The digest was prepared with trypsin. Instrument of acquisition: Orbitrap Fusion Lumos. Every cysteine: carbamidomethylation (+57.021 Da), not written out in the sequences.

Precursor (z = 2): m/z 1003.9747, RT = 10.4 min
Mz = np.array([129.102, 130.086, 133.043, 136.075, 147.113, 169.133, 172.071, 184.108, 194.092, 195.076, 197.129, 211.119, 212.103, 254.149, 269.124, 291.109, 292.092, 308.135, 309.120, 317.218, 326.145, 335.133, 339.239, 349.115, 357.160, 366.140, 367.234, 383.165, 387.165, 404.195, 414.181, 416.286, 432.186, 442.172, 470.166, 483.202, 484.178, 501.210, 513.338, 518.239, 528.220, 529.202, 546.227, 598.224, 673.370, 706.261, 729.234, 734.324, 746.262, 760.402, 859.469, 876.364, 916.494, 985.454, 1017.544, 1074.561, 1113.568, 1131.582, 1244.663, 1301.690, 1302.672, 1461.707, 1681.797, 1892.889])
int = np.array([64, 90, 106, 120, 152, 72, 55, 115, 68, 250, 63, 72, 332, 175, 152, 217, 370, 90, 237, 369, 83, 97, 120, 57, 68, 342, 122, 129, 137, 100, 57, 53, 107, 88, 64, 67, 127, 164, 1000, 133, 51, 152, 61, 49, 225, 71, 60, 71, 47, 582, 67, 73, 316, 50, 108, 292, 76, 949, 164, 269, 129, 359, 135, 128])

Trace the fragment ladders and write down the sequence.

At charge 2+, a precursor m/z of 1003.9747 gives a neutral mass of 2005.935 Da.

y series read C-terminus first; origin at water plus a proton (19.018):
y1 147.113: +128.095 = K
y3 317.218: +170.105 = a gap, perhaps A + V, or G + L/I
y4 416.286: +99.068 = V
y5 513.338: +97.052 = P
y6 673.370: +160.032 = C(+57.02)
y7 760.402: +87.032 = S
y8 859.469: +99.067 = V
y9 916.494: +57.025 = G
y10 1017.544: +101.050 = T
y11 1074.561: +57.017 = G
y12 1131.582: +57.021 = G
y13 1244.663: +113.081 = L/I
y14 1301.690: +57.027 = G
y15 1461.707: +160.017 = C(+57.02)
y17 1681.797: +220.090 = a gap, perhaps G + Y
y19 1892.889: +211.092 = a gap, perhaps N + P
Remainder from the last y ion to MH+: 114.05 = N

b series (read from the N-terminus; start 1.007, a proton):
b2 212.103: +211.096 = a gap, perhaps N + P
b3 326.145: +114.042 = N
b4 383.165: +57.020 = G
b5 546.227: +163.062 = Y
b6 706.261: +160.034 = C(+57.02)
b8 876.364: +170.103 = a gap, perhaps A + V, or G + L/I

Given the precursor mass, the b ion at 212.103 and the y ion at 1892.889 break bonds that are 97.04 apart: P

What the steps support is NPNGYCGLGGTGVSCPV<gap 170.105>K; they leave the rest open. Any L could be I.

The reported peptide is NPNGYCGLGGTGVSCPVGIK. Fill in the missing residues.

Gap 170.105 -> GI (170.106)
Calculated mass 2005.935 Da; observed 2005.935 Da.

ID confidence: near certain, 99%
Fragment assignments:
129.102: y1-H2O
130.086: y1-NH3
133.043: imm(C(cam))
136.075: imm(Y)
147.113: y1
169.133: int. PV-CO
172.071: int. NG
184.108: a2
194.092: b2-H2O
195.076: b2-NH3
197.129: int. PV
212.103: b2
254.149: int. PVG
269.124: int. PNG
308.135: b3-H2O
309.120: b3-NH3
317.218: y3
326.145: b3
335.133: int. NGY
357.160: int. CPV
366.140: b4-NH3
367.234: int. PVGI
383.165: b4
414.181: int. CPVG
416.286: y4
432.186: int. PNGY
513.338: y5
528.220: b5-H2O
529.202: b5-NH3
546.227: b5
673.370: y6
706.261: b6
746.262: b7-NH3
760.402: y7
859.469: y8
876.364: b8
916.494: y9
1017.544: y10
1074.561: y11
1113.568: y12-H2O
1131.582: y12
1244.663: y13
1301.690: y14
1461.707: y15
1681.797: y17
1892.889: y19